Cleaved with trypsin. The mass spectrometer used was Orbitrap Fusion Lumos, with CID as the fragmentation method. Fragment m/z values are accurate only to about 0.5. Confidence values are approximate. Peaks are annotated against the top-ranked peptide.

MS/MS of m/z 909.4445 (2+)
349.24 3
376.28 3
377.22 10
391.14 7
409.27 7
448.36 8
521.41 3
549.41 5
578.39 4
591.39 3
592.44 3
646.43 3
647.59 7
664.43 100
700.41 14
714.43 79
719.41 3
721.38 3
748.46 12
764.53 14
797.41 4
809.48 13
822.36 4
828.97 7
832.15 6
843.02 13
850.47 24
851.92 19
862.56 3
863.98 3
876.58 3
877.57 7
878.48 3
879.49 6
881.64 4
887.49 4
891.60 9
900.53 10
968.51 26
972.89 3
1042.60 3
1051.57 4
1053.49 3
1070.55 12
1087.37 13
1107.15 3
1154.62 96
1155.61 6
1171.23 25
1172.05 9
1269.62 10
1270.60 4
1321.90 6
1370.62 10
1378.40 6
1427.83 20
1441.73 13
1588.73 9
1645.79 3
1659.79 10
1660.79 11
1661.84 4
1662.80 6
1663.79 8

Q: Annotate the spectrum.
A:
mz,ion
391.14,y3
748.46,y4
968.51,y6
1154.62,y8
1269.62,y9
1370.62,y10
1441.73,y11
377.22,b1
448.36,b2
549.41,b3
664.43,b4
721.38,b5
850.47,b6
1070.55,b8
1427.83,b9
714.43,b9^2
843.02,b11^2
646.43,b4-18
1053.49,b8-17
349.24,a1
521.41,a3
879.49,a7
1042.60,a8
900.53,p-18^2
1155.61,y8 iso1
1270.60,y9 iso1

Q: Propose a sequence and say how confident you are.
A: (tmt)-FATDGEGYK(tmt)PC(cam)D - 0.99

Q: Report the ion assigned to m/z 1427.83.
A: The signal at m/z 1427.83 is annotated b9: the first 9 residues (FATDGEGYK), charge 1+.

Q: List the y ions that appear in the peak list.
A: y3, y4, y6, y8, y9, y10 and y11.